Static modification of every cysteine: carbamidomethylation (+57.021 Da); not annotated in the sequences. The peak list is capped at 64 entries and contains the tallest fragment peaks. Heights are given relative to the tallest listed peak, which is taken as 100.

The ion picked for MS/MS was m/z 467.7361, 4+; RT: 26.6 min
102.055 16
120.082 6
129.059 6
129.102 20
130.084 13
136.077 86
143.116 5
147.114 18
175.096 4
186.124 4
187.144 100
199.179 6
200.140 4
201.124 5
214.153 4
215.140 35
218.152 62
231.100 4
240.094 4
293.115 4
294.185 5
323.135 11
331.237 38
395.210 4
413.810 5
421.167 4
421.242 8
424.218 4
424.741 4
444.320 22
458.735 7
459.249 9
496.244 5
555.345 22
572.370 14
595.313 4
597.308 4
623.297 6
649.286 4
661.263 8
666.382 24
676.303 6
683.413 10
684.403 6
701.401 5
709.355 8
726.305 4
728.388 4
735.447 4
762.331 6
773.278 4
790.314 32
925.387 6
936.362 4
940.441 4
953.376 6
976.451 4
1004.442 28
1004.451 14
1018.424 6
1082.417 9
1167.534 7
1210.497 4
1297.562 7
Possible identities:
1. TLNDM[Oxidation]RQEYEQLIAK (99%)
Modified residues: oxidation on M5; Chemical formula: C79H130N22O28S; Precursor error: +0.4 ppm; Cleavages seen: 7 of 14; Neutral mass: 1866.915 Da; Residues the ladder does not order: T1-L2, N3-E8, Y9-E10
Assigned peaks:
102.055 16 immonium E
120.082 6 ?
129.059 6 ?
129.102 20 y1-18
130.084 13 y1-17
136.077 86 immonium Y
143.116 5 ?
147.114 18 y1
175.096 4 ?
186.124 4 ?
187.144 100 a2
199.179 6 ?
200.140 4 y2-18
201.124 5 y2-17
214.153 4 y4-17^2+
215.140 35 b2
218.152 62 y2
231.100 4 ?
240.094 4 ?
293.115 4 EY internal
294.185 5 ?
323.135 11 ?
331.237 38 y3
395.210 4 ?
413.810 5 ?
421.167 4 ?
421.242 8 ?
424.218 4 ?
424.741 4 ?
444.320 22 y4
458.735 7 ?
459.249 9 ?
496.244 5 ?
555.345 22 y5-17
572.370 14 y5
595.313 4 ?
597.308 4 ?
623.297 6 ?
649.286 4 ?
661.263 8 ?
666.382 24 ?
676.303 6 ?
683.413 10 y6-18
684.403 6 y6-17
701.401 5 ?
709.355 8 ?
726.305 4 ?
728.388 4 ?
735.447 4 ?
762.331 6 ?
773.278 4 ?
790.314 32 ?
925.387 6 ?
936.362 4 ?
940.441 4 ?
953.376 6 ?
976.451 4 a8
1004.442 28 ?
1004.451 14 b8
1018.424 6 ?
1082.417 9 ?
1167.534 7 ?
1210.497 4 ?
1297.562 7 ?

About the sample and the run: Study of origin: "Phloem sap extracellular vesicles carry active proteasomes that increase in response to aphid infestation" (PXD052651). Material from Cucumis melo var. momordica was analysed. The sample: material: phloem sap extracellular vesicles. Peptides were generated by digestion with trypsin. Data were collected on TripleTOF 5600.